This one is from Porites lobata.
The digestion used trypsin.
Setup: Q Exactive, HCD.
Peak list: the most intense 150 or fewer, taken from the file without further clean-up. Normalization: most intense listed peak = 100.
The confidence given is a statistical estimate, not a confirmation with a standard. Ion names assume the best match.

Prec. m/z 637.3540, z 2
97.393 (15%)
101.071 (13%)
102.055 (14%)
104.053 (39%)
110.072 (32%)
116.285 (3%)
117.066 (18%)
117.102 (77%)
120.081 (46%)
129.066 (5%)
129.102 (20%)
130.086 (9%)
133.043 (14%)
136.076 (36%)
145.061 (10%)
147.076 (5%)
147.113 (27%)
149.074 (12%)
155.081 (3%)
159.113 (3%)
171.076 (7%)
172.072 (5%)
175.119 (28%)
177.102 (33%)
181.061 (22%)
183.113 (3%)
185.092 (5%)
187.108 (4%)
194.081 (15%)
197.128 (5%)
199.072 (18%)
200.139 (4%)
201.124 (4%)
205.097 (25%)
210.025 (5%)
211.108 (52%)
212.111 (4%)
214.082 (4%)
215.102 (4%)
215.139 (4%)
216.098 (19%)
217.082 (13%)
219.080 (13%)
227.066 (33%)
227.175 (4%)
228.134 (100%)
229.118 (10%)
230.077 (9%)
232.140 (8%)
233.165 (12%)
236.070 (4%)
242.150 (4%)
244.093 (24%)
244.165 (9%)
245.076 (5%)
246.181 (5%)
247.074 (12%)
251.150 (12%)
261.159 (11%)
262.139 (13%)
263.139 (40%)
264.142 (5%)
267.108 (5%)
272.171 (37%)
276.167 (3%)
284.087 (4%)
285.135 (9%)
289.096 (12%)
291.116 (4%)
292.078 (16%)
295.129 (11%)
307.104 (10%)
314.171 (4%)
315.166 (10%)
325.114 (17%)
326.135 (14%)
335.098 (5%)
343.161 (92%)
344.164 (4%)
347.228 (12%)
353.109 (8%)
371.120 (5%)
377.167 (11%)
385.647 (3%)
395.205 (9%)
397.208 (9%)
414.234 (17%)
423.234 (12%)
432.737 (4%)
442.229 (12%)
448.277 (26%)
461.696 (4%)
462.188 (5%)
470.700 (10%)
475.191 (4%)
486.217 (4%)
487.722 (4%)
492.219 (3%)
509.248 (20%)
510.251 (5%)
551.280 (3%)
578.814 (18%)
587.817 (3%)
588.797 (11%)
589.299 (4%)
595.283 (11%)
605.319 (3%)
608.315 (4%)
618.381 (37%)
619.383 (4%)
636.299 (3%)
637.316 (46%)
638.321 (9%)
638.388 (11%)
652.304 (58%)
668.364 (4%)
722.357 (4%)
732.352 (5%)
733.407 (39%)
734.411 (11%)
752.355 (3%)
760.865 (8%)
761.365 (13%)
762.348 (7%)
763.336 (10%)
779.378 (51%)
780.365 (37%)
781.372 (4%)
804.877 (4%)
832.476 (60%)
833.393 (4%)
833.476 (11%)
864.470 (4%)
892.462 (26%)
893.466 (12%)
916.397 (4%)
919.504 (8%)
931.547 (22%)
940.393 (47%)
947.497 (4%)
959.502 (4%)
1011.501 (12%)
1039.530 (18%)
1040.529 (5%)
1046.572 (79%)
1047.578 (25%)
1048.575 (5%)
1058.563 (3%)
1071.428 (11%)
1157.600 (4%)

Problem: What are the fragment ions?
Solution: 228.134 b2; 343.161 b3; 1046.572 y10; 832.476 y8; 211.108 b2-NH3; 733.407 y7; 618.381 y6; 147.113 y1; 448.277 y4; 1047.578 y10 isotope; 931.547 y9; 129.102 y1-H2O; 578.814 y11-H2O++; 414.234 a4; 326.135 b3-NH3; 101.071 Q immonium; 347.228 y3; 1011.501 b10-NH3; 442.229 b4; 734.411 y7 isotope; 833.476 y8 isotope; 315.166 a3; 130.086 y1-NH3; 246.181 y2; 1048.575 y10 2nd isotope; 314.171 int DVV; 1157.600 y11-NH3; 619.383 y6 isotope; 200.139 a2; 344.164 b3 isotope; 212.111 b2-NH3 isotope; 587.817 y11++

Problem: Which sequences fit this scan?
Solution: VQDVVDGITTVK
Match probability: 0.99
Other possibilities: none in contention
Likely co-fragmented peptide: EDGSGSAEHFIGNVNYGR/3 at m/z 636.96, with 175.119 y1; 232.140 y2; 245.076 b2; 395.205 y3; 509.248 y4; 608.315 y5; 722.357 y6; 779.378 y7; 892.462 y8; 1039.530 y9